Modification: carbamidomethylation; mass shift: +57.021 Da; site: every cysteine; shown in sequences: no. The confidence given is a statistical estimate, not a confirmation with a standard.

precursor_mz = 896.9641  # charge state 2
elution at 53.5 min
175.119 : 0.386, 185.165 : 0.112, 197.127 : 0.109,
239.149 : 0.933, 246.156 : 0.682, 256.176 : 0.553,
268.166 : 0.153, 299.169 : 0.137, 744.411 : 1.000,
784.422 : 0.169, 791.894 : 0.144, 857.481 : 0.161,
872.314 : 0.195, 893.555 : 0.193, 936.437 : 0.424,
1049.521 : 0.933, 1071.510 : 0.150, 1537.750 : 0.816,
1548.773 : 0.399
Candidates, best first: {"VRPLYDIPWMFEAR": "90%"}
Modified residues: none; Monoisotopic mass: 1791.9130 Da; Error: +0.3 ppm; Intensity explained: 64%; Bond coverage: 5 of 13; Source protein: Staphylococcal nuclease domain-containing protein 1 (NEZAVI_LOCUS5186, A0A9P0EE14); Location: 396-409; Precursor neutral mass: 1791.914 Da
What each peak is:
y1	175.12
b2-NH3	239.15
y2	246.16
b2	256.18
b7	857.48
y7	936.44
y8	1049.52
y12	1537.75

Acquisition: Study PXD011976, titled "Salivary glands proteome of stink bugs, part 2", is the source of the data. Source organism: Nezara viridula. Sample details: material: salivary glands; sex and stage: mature female; extract: soluble protein extract, trypsin digest. Digestion enzyme: trypsin. Acquisition was done on Q Exactive Plus.